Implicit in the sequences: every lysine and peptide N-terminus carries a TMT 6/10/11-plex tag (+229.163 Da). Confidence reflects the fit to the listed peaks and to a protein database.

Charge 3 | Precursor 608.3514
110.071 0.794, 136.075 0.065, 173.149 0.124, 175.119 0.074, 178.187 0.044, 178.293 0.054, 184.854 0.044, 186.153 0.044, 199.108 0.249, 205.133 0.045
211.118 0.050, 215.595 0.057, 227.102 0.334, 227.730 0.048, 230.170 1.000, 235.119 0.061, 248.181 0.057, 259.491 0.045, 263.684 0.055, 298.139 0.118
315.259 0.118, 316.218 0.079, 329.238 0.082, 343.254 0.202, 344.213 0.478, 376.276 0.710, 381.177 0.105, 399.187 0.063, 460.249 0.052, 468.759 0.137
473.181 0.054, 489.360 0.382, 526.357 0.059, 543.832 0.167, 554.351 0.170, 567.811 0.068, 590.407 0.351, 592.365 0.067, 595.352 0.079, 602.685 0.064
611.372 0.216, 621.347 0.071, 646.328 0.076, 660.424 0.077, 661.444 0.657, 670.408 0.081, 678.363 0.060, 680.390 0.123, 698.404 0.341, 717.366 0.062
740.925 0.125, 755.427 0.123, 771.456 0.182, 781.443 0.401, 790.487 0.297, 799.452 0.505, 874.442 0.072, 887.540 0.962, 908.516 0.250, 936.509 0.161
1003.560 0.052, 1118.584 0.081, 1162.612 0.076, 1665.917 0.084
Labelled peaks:
m/z 110.071: Imm-H
m/z 199.108: internal PE-CO
m/z 227.102: internal PE
m/z 230.170: whole tag
m/z 235.119: internal HP
m/z 298.139: internal PEA
m/z 316.218: a1
m/z 344.213: b1
m/z 376.276: y1
m/z 399.187: internal PEAT
m/z 460.249: b7-NH3 2+
m/z 468.759: b7 2+
m/z 489.360: y2
m/z 526.357: a3
m/z 554.351: b3
m/z 590.407: y3
m/z 611.372: b4
m/z 661.444: y4
m/z 670.408: a5
m/z 680.390: b5-H2O
m/z 698.404: b5
m/z 771.456: a6
m/z 781.443: b6-H2O
m/z 790.487: y5
m/z 799.452: b6
m/z 887.540: y6
m/z 908.516: a7
m/z 936.509: b7
m/z 1162.612: b9
Proposed sequence: NPLGSTHPEATLK, 99%
Chemical formula: C75[13C]8H137N19[15N]2O24; Mass error: -1.7 ppm; Intensity explained: 78%; Backbone bonds with an ion: 11 of 12; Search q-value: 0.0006; Measured neutral mass: 1822.032 Da; Order taken from the database: P2-L3

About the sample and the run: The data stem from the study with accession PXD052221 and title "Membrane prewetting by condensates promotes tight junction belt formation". This sample is of Canis lupus familiaris origin. Conditions of this sample: strain: MDCK-II. The proteins were cleaved with trypsin. The instrument was Orbitrap Fusion Lumos.